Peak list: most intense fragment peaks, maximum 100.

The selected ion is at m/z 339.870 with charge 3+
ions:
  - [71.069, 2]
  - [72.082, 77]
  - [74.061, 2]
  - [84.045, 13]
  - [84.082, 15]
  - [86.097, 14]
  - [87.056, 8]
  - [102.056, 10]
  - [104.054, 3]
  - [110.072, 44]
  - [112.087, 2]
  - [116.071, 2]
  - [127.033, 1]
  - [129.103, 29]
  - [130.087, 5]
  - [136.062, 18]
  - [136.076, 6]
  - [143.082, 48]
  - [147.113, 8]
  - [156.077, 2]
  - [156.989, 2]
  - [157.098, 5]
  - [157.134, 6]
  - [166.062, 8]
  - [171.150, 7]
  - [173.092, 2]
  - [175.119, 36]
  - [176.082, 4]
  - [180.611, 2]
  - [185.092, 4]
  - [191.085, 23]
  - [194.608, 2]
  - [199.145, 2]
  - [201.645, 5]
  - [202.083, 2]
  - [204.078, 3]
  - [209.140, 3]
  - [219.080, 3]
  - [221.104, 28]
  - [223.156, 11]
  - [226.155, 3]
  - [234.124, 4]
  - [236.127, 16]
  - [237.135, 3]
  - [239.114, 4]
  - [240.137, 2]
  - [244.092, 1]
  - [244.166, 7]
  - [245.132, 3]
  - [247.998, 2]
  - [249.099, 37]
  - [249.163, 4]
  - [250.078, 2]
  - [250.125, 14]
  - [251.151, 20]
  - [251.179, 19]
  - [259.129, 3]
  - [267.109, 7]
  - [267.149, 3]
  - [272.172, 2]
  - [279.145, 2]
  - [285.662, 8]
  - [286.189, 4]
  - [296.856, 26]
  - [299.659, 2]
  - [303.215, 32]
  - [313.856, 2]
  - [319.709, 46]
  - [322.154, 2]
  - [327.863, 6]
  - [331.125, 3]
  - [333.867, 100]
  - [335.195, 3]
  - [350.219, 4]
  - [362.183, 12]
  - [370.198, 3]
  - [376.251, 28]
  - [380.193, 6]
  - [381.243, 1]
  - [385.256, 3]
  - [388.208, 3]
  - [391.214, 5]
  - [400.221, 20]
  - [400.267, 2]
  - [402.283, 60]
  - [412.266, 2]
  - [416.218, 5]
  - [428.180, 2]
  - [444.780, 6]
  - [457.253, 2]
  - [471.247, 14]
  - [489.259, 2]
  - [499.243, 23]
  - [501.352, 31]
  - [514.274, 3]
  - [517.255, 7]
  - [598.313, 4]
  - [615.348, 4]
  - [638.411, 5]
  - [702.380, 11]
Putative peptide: EHLHVVKR
Confidence: 0.99
Modifications: none | Explained intensity: 67% | Source protein: Protein ERGIC-53 (Lman1, Q9D0F3) | Location: 448-455 | Neutral mass: 1016.588 Da
Interpreted peaks: [(175.12, "y1"), (303.22, "y2"), (402.28, "y3"), (201.65, "y3++"), (501.35, "y4"), (251.18, "y4++"), (638.41, "y5"), (319.71, "y5++"), (376.25, "y6++"), (444.78, "y7++"), (296.86, "y7+++"), (267.11, "b2"), (380.19, "b3"), (517.26, "b4"), (259.13, "b4++"), (286.19, "y2-NH3"), (385.26, "y3-NH3"), (249.10, "b2-H2O"), (362.18, "b3-H2O"), (499.24, "b4-H2O"), (250.13, "b4-H2O++"), (598.31, "b5-H2O"), (299.66, "b5-H2O++"), (102.06, "a1"), (239.11, "a2"), (489.26, "a4"), (333.87, "prec-H2O+++"), (171.15, "internal VV-CO"), (199.15, "internal VV"), (209.14, "internal HV-CO"), (223.16, "internal HL-CO"), (237.14, "internal HV"), (251.15, "internal HL"), (350.22, "internal LHV"), (388.21, "internal HLH"), (72.08, "Imm-V"), (84.05, "Imm-E-H2O"), (84.08, "Imm-K-NH3"), (86.10, "Imm-L/I"), (110.07, "Imm-H"), (112.09, "Imm-R-NH3")]

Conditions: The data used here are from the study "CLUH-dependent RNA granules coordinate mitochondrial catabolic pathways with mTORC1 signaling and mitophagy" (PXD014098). Species of origin: Mus musculus. Sample conditions: material: primary hepatocytes; genotype: liver-specific Cluh knockout. Protease for the digest: trypsin. Instrument: Q Exactive, HCD.